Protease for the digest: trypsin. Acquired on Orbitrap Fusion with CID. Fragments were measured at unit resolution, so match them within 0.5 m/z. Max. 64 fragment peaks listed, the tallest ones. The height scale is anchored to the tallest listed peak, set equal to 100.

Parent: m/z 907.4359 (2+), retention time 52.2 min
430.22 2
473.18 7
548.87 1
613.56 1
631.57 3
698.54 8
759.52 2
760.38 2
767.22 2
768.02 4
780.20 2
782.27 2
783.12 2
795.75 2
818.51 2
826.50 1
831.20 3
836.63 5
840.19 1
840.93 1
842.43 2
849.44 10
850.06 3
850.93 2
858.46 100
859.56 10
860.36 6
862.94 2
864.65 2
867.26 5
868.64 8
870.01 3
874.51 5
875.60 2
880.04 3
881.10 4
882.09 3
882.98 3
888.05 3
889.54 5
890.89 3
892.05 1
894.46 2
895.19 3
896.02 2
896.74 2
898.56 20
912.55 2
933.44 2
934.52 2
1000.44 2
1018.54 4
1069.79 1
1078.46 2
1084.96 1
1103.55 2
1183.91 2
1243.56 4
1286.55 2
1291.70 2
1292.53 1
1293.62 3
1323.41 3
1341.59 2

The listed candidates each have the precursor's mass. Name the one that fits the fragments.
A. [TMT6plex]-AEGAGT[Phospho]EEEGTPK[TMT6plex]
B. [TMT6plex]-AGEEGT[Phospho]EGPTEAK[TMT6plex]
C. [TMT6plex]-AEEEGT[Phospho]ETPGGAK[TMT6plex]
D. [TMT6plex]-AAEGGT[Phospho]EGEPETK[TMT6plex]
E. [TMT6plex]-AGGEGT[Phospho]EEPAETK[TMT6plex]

Option A: [TMT6plex]-AEGAGT[Phospho]EEEGTPK[TMT6plex]. Tally of matched b and y ions: 8 for A, 1 for B, 4 for C, 2 for D and 1 for E.

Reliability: 98%
Ion assignments:
  473.18 y2
  631.57 y4
  760.38 y5
  889.54 y6
  1018.54 y7
  430.22 b2
  698.54 b6-H3PO4
  1243.56 b11-H3PO4
  1323.41 b11-H2O
  858.46 parent-H3PO4^2
  898.56 parent-H2O^2